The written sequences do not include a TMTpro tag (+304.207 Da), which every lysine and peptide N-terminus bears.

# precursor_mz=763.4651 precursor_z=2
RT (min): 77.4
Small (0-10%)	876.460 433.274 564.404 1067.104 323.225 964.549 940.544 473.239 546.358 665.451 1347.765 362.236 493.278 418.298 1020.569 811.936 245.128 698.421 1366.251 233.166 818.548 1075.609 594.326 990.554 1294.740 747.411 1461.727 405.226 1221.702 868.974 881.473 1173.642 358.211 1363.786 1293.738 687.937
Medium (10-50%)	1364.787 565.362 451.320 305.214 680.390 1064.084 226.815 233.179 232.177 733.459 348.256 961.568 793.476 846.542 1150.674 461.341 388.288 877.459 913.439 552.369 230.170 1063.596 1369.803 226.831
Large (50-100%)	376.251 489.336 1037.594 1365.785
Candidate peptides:
1) ALPFIDNK, probability 0.99
Modified residues: only the fixed ones
Molecular formula: C59[13C]14H118N12[15N]4O18
Monoisotopic mass: 1524.9161 Da
Precursor mass error: -0.3 ppm
Intensity explained: 56%
Bond coverage: 7 of 7
Precursor neutral mass: 1524.916 Da
Ion assignments:
m/z 245.128: int(PF)
m/z 305.214: intact tag
m/z 348.256: a1+
m/z 358.211: int(LPF)
m/z 376.251: b1+
m/z 451.320: y1+
m/z 461.341: a2+
m/z 473.239: int(PFID)
m/z 489.336: b2+
m/z 565.362: y2+
m/z 680.390: y3+
m/z 733.459: b4+
m/z 793.476: y4+
m/z 818.548: a5+
m/z 846.542: b5+
m/z 940.544: y5+
m/z 961.568: b6+
m/z 1020.569: y6-NH3+
m/z 1037.594: y6+
m/z 1075.609: b7+
m/z 1150.674: y7+

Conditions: The protein sample was treated with trypsin for digestion. Note that the instrument was Orbitrap Fusion Lumos.